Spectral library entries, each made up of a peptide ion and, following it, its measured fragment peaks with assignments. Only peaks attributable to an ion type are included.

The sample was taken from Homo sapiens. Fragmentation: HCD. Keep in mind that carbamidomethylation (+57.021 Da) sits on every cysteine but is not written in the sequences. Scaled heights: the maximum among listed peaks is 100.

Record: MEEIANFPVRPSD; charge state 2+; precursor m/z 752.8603
120.081(4) "imm. F"
157.098(3) "internal-PS-CO"
169.134(4) "internal-PV-CO"
185.093(7) "internal-PS"
186.087(4) "internal-AN"
197.129(11) "internal-PV"
215.140(7) "internal-EI-CO"
221.077(3) "y2"
233.096(31) "a2"
241.083(6) "internal-EE-H2O"
243.080(3) "b2-H2O"
243.134(3) "internal-EI"
259.093(13) "internal-EE"
261.091(55) "b2"
318.131(13) "y3"
333.157(2) "internal-ANF"
353.231(14) "internal-PVR"
354.166(8) "internal-EEI-H2O"
372.124(2) "b3-H2O"
372.177(7) "internal-EEI"
390.134(49) "b3"
456.222(2) "y4-H2O"
457.209(5) "y4-NH3"
474.233(21) "y4"
500.300(3) "internal-FPVR"
503.220(4) "b4"
573.304(5) "y5"
652.343(2) "y6-H2O"
670.354(100) "y6"
817.424(29) "y7"
835.369(2) "b7"
914.439(7) "y8-NH3"
931.468(34) "y8"
985.481(4) "y9-NH3"
1002.505(49) "y9"
1115.586(11) "y10"
1187.585(4) "b10"
1244.628(6) "y11"
Chance of being right: 0.99

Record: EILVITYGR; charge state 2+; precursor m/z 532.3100
136.076(9) "imm. Y"
158.092(3) "y1-NH3"
175.119(8) "y1"
185.165(16) "internal-LV-CO"
213.160(8) "internal-LV"
215.115(3) "y2-NH3"
215.139(57) "a2"
225.123(6) "b2-H2O"
227.175(1) "internal-IL"
232.140(4) "y2"
237.123(2) "internal-TY-CO"
243.133(31) "b2"
265.118(2) "internal-TY"
338.207(20) "b3-H2O"
356.218(13) "b3"
377.195(5) "y3-H2O"
378.173(4) "y3-NH3"
395.203(10) "y3"
427.291(3) "a4"
437.274(5) "b4-H2O"
455.286(3) "b4"
479.224(4) "y4-NH3"
496.250(46) "y4"
591.324(3) "y5-H2O"
592.313(2) "y5-NH3"
609.335(100) "y5"
708.403(48) "y6"
821.486(54) "y7"
Chance of being right: 0.99